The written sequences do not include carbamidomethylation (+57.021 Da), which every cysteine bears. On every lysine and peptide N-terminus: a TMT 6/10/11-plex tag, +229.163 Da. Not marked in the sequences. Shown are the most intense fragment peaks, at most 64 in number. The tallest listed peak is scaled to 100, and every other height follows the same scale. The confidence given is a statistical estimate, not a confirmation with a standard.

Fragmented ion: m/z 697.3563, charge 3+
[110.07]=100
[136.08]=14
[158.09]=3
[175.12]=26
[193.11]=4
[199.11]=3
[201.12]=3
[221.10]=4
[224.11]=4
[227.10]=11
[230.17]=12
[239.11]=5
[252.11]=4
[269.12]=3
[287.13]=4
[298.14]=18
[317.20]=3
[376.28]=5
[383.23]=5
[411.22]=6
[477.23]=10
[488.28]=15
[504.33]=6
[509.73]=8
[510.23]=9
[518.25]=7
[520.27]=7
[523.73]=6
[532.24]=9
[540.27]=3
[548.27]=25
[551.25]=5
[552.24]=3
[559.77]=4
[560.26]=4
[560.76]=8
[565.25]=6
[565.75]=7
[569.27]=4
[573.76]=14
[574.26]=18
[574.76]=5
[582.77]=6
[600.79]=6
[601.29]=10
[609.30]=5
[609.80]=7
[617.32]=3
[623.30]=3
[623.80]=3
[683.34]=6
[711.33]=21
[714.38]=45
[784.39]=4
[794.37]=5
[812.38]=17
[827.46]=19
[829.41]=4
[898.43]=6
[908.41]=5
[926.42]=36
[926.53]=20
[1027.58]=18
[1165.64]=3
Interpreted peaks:
- 175.12: y1 +R
- 488.28: y4 +ALE
- 617.32: y5 +E
- 714.38: y6 +P
- 827.46: y7 +L
- 926.53: y8 +V
- 1027.58: y9 +T
- 317.20: b1 +S
- 477.23: b2 +C
- 548.27: b3 +A
- 711.33: b4 +Y
- 812.38: b5 +T
- 926.42: b6 +N
- 532.24: b7++ +H
- 582.77: b8++ +T
- 158.09: y1-NH3
- 287.13: y2-NH3
- 794.37: b5-H2O
- 908.41: b6-H2O
- 523.73: b7-NH3++
- 573.76: b8-H2O++
- 623.30: b9-H2O++
- 520.27: a3
- 683.34: a4
- 784.39: a5
- 898.43: a6
- 199.11: internal-PE-CO
- 201.12: internal-TV
- 221.10: internal-HT-H2O
- 224.11: internal-NH-CO
- 227.10: internal-PE
- 239.11: internal-HT
- 252.11: internal-NH
- 298.14: internal-PEA
- 411.22: internal-LPEA
- 540.27: internal-PEALE
- 110.07: imm(H)
- 136.08: imm(Y)
- 230.17: whole tag
- 574.26: b8-H2O++ isotope
- 623.80: b9-H2O++ isotope
First choice: SCAYTNHTVLPEALER 99%
Mods: only the fixed ones
Elemental formula: C87[13C]4H145N24[15N]O29S
Precursor error: +0.3 ppm
Share of listed intensity explained: 81%
Backbone bonds with an ion: 13 of 15
Protein: Glycogen phosphorylase (Glyp, Q9XTL9)
Observed mass: 2089.047 Da
Residues the ladder does not order: A13-E15

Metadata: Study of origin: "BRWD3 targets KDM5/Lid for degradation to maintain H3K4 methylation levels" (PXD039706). Species of origin: Drosophila melanogaster. Peptides were generated by digestion with trypsin. Fragmentation was carried out by HCD, with Orbitrap Fusion as the instrument.